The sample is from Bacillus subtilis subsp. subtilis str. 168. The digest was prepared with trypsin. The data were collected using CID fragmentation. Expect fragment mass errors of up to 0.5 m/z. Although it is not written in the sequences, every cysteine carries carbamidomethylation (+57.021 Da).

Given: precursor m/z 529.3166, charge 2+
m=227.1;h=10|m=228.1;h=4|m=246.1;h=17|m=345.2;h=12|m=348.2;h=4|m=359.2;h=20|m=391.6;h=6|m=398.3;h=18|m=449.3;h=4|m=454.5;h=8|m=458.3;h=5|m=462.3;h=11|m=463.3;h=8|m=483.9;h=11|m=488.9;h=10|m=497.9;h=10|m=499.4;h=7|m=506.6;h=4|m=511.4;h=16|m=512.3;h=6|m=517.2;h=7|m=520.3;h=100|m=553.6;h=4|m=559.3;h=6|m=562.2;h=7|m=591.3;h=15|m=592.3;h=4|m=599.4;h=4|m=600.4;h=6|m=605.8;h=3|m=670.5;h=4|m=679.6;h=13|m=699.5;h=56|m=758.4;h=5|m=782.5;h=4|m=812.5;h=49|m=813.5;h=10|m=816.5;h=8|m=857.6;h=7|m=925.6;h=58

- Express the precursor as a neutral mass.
  1056.619 Da = 2 × (m/z − 1.00728).

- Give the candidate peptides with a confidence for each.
  LKEQTVIIN (firm, 99%)

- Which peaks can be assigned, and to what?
  520.3 is precursor-H2O²⁺ | 925.6 is b8 | 699.5 is b6 | 812.5 is b7 | 359.2 is y3 | 246.1 is y2 | 813.5 is b7 M+1 | 816.5 is y7 | 499.4 is b4 | 600.4 is b5 | 559.3 is y5 | 458.3 is y4 | 670.5 is y6-NH3

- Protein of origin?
  Aspartate aminotransferase (aspB, P53001), residues 225 to 233.